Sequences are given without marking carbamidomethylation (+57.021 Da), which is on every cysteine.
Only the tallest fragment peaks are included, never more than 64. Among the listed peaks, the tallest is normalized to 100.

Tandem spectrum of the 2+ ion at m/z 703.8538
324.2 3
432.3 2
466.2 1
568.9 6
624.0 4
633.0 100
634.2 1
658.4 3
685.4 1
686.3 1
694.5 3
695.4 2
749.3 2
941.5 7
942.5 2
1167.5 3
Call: AAPPEPGEPEERK
Posterior probability: 90%
Close rivals: nothing close
Elemental formula: C60H95N17O22; Precursor error: +6.6 ppm; Bonds covered: 5 of 12; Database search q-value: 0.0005; Measured neutral mass: 1405.693 Da; Order not shown by the fragments: P4-E5, P6-E8, P9-E10, E11-K13
Peak annotations: {"y3": 432.3, "b5": 466.2, "y11-H2O 2+": 624.0, "y11 2+": 633.0, "y5": 658.4, "b8": 749.3, "y8": 941.5, "y8 M+1": 942.5, "y10": 1167.5}

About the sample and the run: MS/MS on Orbitrap Fusion ETD, fragmentation by CID. Fragments were measured at unit resolution, so match them within 0.5 m/z. No biological sample was used; the peptides were synthesised.